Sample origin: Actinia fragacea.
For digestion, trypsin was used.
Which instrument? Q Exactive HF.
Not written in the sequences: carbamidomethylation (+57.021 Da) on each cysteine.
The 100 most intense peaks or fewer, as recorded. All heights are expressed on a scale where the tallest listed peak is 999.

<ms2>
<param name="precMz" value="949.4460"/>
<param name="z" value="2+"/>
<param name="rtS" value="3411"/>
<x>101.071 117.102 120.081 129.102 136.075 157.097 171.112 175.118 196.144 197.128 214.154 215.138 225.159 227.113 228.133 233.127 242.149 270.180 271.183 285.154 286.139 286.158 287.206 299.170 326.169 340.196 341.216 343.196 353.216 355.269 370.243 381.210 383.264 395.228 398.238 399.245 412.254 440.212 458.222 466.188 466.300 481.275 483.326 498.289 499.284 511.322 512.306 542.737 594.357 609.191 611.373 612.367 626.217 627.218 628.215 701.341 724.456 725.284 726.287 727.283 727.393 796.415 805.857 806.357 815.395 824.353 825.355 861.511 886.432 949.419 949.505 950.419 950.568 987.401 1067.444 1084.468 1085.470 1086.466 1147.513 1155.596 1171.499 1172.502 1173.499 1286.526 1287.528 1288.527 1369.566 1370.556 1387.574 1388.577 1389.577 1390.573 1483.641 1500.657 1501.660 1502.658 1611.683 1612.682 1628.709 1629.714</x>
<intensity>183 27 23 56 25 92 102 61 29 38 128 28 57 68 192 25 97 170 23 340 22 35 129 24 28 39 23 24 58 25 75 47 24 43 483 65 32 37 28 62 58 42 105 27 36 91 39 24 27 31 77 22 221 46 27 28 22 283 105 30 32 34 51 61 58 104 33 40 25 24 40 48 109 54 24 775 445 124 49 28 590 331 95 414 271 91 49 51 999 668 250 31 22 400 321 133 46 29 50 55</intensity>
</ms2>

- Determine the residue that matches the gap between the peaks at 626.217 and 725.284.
  Taking the difference yields 99.067, in agreement with valine (V), residue mass 99.068.

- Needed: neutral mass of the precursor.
  Mass (neutral) 1896.877 Da, computed as (m/z − 1.00728) × 2.

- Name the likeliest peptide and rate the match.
  IGVQITDSPYVVCCMR, fairly high

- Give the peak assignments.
  101.071  immonium Q
129.102  internal GV-28
136.075  immonium Y
157.097  internal GV
171.112  b_2
175.118  y_1
197.128  internal IT-18
214.154  internal QI-28
215.138  internal IT
228.133  internal VQ
242.149  internal QI
270.180  b_3
271.183  b_3 isotope
285.154  internal GVQ
286.158  internal GVQ isotope
341.216  internal VQI
343.196  internal QIT
370.243  a_4
381.210  b_4-17
398.238  b_4
399.245  b_4 isotope
458.222  internal QITD
466.188  y_3
483.326  a_5
511.322  b_5
542.737  y_8(2+)
594.357  b_6-18
609.191  y_4-17
612.367  b_6
626.217  y_4
627.218  y_4 isotope
725.284  y_5
726.287  y_5 isotope
727.393  b_7
796.415  b_8-18
805.857  y_13-18(2+)
806.357  y_13-18(2+) isotope
824.353  y_6
825.355  y_6 isotope
1067.444  y_8-17
1084.468  y_8
1085.470  y_8 isotope
1086.466  y_8 2nd isotope
1155.596  b_11-18
1171.499  y_9
1172.502  y_9 isotope
1173.499  y_9 2nd isotope
1286.526  y_10
1287.528  y_10 isotope
1288.527  y_10 2nd isotope
1369.566  y_11-18
1370.556  y_11-17
1387.574  y_11
1388.577  y_11 isotope
1389.577  y_11 2nd isotope
1390.573  y_11 3rd isotope
1483.641  y_12-17
1500.657  y_12
1501.660  y_12 isotope
1502.658  y_12 2nd isotope
1611.683  y_13-17
1612.682  y_13-17 isotope
1628.709  y_13
1629.714  y_13 isotope